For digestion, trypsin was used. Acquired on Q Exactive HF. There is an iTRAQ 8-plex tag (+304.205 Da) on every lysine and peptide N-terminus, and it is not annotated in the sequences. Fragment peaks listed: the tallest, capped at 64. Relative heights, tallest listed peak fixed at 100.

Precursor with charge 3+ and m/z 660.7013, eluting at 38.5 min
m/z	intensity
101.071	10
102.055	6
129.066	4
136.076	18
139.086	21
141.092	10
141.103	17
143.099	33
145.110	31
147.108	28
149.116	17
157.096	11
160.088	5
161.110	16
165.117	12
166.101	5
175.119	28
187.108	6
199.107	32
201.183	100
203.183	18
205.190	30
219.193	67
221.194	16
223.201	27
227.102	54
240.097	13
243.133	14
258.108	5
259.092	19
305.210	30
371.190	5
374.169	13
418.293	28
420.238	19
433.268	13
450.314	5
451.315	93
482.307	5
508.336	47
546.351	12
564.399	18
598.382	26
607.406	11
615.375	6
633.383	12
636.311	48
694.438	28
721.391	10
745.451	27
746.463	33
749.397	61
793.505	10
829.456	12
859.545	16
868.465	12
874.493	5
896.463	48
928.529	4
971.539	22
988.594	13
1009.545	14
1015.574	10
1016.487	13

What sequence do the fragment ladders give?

The precursor ion at m/z 660.7013 carries charge 3+, so its neutral mass is 1979.082 Da.

Reading the y ions from the C-terminus, with water plus a proton (19.018) as the start:
y1 451.315: +432.297 = K(+304.21)
y2 598.382: +147.067 = F
y3 745.451: +147.069 = F
y4 874.493: +129.042 = E
y5 971.539: +97.046 = P
End of the y ladder to MH+: 1008.55 = a gap, not read here

b ladder as read from the N-terminus, with a proton (1.007) as the base:
b1 420.238: +419.231 = D with the terminal +304.21
b3 636.311: +216.073 = a gap, perhaps D + T, or E + S
b4 749.397: +113.086 = L/I
b5 896.463: +147.066 = F
b6 1009.545: +113.082 = L/I

Putting the steps together: D<gap 216.073>LFLPEFFK. This is not a full sequence. Read L as L or I.

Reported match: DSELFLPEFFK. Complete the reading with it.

SE weighs 216.075, for the gap of 216.073.
The whole peptide comes to 1979.087 Da, against 1979.082 measured.

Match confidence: 99%
Fragment ions: 102.055 Imm-E, 305.210 cleaved tag, 374.169 internal-PEF, 420.238 b1, 451.315 y1, 598.382 y2, 636.311 b3, 745.451 y3, 749.397 b4, 868.465 a5, 874.493 y4, 896.463 b5, 971.539 y5, 1009.545 b6
Likely co-fragmented peptide: LQSILEQAVSVGK, 3+, precursor 660.74. Ions: 508.336 y2, 546.351 b2, 607.406 y3, 633.383 b3, 694.438 y4, 746.463 b4, 793.505 y5, 859.545 b5, 988.594 b6